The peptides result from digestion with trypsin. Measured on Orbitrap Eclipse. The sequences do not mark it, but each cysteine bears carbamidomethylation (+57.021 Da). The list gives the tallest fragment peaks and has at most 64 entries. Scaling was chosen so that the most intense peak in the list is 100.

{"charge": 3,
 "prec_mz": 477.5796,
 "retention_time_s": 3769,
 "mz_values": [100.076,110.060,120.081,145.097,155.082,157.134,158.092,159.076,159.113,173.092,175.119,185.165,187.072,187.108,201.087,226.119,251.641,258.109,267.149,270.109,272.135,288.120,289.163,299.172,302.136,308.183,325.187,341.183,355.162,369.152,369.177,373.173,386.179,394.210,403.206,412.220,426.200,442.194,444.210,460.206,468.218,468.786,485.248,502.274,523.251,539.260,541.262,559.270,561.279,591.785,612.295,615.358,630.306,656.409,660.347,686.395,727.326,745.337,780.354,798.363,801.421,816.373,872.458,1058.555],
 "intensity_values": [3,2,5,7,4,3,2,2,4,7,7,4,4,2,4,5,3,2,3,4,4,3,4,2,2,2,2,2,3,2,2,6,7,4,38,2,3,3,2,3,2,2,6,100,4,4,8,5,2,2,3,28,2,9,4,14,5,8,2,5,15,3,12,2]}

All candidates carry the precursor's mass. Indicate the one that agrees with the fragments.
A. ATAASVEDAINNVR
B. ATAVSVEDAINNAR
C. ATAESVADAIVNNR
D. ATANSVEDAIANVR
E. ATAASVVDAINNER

C.

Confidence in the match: near certain, 99%
Peak labels: 145.097 (a2), 155.082 (b2-H2O), 158.092 (y1-NH3), 159.076 (internal AD-CO), 159.113 (internal SV-CO), 173.092 (b2), 175.119 (y1), 187.072 (internal AD), 187.108 (internal SV), 201.087 (internal AE), 226.119 (b3-H2O), 251.641 (y4(2+)), 258.109 (internal ADA), 270.109 (internal AES-H2O), 272.135 (y2-NH3), 288.120 (internal AES), 289.163 (y2), 302.136 (internal TAE), 308.183 (y5(2+)), 355.162 (b4-H2O), 373.173 (b4), 386.179 (y3-NH3), 403.206 (y3), 442.194 (b5-H2O), 460.206 (b5), 485.248 (y4-NH3), 502.274 (y4), 541.262 (b6-H2O), 559.270 (b6), 612.295 (b7-H2O), 615.358 (y5), 630.306 (b7), 686.395 (y6), 727.326 (b8-H2O), 745.337 (b8), 798.363 (b9-H2O), 801.421 (y7), 816.373 (b9), 872.458 (y8), 1058.555 (y10)